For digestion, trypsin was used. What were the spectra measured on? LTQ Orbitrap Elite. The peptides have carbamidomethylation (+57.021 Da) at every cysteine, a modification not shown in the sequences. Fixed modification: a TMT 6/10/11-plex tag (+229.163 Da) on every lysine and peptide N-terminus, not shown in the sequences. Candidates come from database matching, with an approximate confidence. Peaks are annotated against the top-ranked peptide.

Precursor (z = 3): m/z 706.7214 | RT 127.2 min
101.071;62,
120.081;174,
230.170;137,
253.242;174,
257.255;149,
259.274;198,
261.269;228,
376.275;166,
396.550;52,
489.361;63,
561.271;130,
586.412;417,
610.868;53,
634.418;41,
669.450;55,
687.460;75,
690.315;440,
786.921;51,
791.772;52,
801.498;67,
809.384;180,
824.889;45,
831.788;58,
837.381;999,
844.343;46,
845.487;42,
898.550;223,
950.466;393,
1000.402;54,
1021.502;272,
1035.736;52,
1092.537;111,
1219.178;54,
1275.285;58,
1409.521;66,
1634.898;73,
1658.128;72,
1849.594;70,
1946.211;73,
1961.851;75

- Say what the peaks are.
  376.275: y1, 489.361: y2, 586.412: y3, 687.460: y4, 801.498: y5, 898.550: y6, 561.271: b3, 690.315: b4, 837.381: b5, 950.466: b6, 1021.502: b7, 1092.537: b8, 669.450: y4-18, 809.384: a5, 101.071: imm(Q), 120.081: imm(F), 230.170: tag ion

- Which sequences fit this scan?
  ESDEFIAAQPNTPIK
Conf.: secure, 99%
Alternative assignments: none

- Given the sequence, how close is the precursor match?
  Theoretical m/z = 706.7210, thus error = +0.6 ppm.

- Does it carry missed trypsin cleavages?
  No missed cleavages.

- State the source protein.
  threonine--tRNA ligase (MGAL_10B042601, A0A8B6C556), residues 76 to 90.